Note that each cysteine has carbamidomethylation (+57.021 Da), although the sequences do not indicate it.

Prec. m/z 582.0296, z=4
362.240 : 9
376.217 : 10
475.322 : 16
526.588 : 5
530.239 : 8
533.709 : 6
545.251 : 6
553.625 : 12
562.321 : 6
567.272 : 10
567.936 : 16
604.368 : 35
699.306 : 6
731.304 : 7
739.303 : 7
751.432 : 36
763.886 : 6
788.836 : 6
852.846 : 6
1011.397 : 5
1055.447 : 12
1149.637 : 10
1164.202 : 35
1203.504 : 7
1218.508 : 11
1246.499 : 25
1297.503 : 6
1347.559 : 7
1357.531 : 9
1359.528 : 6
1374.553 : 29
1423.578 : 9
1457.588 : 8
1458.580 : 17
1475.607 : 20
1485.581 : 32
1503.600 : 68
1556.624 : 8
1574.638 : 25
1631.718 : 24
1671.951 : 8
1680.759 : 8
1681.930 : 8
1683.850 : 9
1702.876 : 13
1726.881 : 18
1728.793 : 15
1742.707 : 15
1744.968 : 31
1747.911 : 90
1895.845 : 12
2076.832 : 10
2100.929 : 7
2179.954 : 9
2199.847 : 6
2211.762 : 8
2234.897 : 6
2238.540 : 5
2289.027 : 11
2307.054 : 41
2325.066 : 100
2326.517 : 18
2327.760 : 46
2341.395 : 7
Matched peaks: -
Peptide call: no peptide assigned
Neutral mass: 2324.089 Da

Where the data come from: organism=Homo sapiens. Sample conditions: strain: Caco-2; material: cells. The peptides come from proteins digested with trypsin. The peptides were measured on Q Exactive. Note that fragments of known charge are reported as if singly charged.